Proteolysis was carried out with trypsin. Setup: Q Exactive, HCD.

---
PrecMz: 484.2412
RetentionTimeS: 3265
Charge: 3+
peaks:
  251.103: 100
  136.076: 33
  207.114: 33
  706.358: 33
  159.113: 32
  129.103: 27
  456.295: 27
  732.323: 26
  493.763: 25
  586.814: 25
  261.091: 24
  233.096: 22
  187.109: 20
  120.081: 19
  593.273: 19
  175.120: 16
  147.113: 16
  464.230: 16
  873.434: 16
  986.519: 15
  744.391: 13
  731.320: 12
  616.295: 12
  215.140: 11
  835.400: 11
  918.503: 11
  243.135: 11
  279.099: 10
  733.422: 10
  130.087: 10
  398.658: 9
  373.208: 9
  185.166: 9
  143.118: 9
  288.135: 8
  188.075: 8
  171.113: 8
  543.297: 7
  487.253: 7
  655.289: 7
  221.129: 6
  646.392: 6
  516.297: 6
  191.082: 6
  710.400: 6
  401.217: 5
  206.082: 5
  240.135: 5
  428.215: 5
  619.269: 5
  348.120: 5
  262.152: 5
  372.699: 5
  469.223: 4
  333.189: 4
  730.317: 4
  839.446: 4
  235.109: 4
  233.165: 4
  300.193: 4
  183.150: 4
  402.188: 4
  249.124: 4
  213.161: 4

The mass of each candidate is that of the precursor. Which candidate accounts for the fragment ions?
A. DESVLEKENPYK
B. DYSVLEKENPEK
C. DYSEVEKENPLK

B: DYSVLEKENPEK. Per candidate, the matched b and y ions number 1 for A, 13 for B and 4 for C.

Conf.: 0.99
Annotation: 147.113 (y1), 373.208 (y3), 187.109 (y3^2), 487.253 (y4), 616.295 (y5), 744.391 (y6), 372.699 (y6^2), 873.434 (y7), 986.519 (y8), 493.763 (y8^2), 543.297 (y9^2), 586.814 (y10^2), 279.099 (b2), 129.103 (y1-H2O), 130.087 (y1-NH3), 428.215 (y7-H2O^2), 261.091 (b2-H2O), 348.120 (b3-H2O), 251.103 (a2), 185.166 (int. VL-CO), 213.161 (int. VL), 215.140 (int. LE-CO), 243.135 (int. LE), 300.193 (int. SVL), 136.076 (imm. Y)